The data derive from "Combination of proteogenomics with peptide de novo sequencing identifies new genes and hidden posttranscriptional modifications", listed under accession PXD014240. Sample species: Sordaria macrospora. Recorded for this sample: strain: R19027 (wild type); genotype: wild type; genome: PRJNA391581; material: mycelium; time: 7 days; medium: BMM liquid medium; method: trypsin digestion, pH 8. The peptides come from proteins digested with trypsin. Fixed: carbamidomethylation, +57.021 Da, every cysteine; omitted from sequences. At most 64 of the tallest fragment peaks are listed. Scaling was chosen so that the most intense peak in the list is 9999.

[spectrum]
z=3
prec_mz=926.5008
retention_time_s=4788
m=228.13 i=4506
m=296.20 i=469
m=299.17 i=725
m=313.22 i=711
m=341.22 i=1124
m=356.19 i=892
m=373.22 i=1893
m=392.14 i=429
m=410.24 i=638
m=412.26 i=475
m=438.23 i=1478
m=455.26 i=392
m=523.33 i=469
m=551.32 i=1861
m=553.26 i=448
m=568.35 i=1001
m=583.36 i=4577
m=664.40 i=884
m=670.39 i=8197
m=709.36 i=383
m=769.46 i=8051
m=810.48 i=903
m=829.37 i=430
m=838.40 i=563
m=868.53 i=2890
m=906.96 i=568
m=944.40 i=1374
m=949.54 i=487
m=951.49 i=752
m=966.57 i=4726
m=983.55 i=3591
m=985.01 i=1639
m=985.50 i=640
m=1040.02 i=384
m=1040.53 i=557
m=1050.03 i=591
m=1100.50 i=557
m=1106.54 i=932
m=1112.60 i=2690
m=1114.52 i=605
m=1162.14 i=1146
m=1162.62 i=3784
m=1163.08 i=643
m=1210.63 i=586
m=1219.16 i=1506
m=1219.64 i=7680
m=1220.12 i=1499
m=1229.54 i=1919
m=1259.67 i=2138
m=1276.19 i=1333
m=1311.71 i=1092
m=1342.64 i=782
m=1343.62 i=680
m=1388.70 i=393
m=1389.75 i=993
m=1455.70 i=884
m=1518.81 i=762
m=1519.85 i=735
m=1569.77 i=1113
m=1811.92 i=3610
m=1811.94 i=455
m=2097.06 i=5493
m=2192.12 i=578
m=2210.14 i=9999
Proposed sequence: GVALNLIERPPASAEFEDVVSPLPTR - 99%
Mods: none
Molecular formula: C124H201N33O39
Monoisotopic mass: 2776.4759 Da
Explained intensity: 67%
Cleavages seen: 15 of 25
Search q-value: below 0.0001
Observed mass: 2776.481 Da
Annotated peaks: 228.13 b3, 299.17 internal ALN, 313.22 a4, 341.22 b4, 356.19 y3-NH3, 373.22 y3, 392.14 internal FED, 412.26 internal ALNL, 438.23 b5-NH3, 455.26 b5, 551.32 b6-NH3, 553.26 internal PPASAE, 568.35 b6, 583.36 y5, 664.40 b7-NH3, 670.39 y6, 769.46 y7, 868.53 y8, 966.57 b9, 983.55 y9, 1040.02 y19-H2O++, 1040.53 y19-H2O++ iso1, 1112.60 y10, 1210.63 y22-NH3++, 1259.67 y11, 1388.70 y12, 1518.81 b15, 1811.92 y17, 2097.06 y19, 2192.12 y20-H2O, 2210.14 y20